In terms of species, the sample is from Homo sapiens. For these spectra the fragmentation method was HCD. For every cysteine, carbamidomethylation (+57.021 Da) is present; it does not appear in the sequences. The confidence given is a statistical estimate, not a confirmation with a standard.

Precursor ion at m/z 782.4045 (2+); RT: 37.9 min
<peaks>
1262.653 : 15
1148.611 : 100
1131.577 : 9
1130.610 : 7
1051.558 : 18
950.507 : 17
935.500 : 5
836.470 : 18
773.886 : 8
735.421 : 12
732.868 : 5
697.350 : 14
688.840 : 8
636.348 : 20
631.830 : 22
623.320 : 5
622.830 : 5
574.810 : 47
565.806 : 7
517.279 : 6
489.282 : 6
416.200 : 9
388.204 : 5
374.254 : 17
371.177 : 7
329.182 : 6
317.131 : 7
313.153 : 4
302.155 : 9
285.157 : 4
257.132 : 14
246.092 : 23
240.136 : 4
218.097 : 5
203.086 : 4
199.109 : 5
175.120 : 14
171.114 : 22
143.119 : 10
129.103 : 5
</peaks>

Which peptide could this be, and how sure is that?
VAMNPTNTVFDAKR
Estimated confidence: 0.99
Other candidates: none

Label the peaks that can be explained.
- y1+, 175.120
- y3+, 374.254
- y4+, 489.282
- y5+, 636.348
- y6+, 735.421
- y7+, 836.470
- y8+, 950.507
- y9+, 1051.558
- y10+, 1148.611
- y10++, 574.810
- y11+, 1262.653
- y11++, 631.830
- y12++, 697.350
- y13++, 732.868
- b2+, 171.114
- b3+, 302.155
- b4+, 416.200
- y9-H2O++, 517.279
- y10-H2O+, 1130.610
- y10-NH3+, 1131.577
- y10-H2O++, 565.806
- y11-H2O++, 622.830
- y11-NH3++, 623.320
- y12-NH3++, 688.840
- a2+, 143.119
- a4+, 388.204
- parent-NH3++, 773.886
- internal PT, 199.109
- internal AM, 203.086
- internal MN-CO, 218.097
- internal MN, 246.092
- internal NPT, 313.153
- internal AMN, 317.131

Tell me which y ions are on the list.
y1, y3, y4, y5, y6, y7, y8, y9, y10, y11, y12 and y13.

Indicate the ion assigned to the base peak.
At m/z 1148.611 the ion is y10+, which denotes the last 10 residues (PTNTVFDAKR), charge 1+.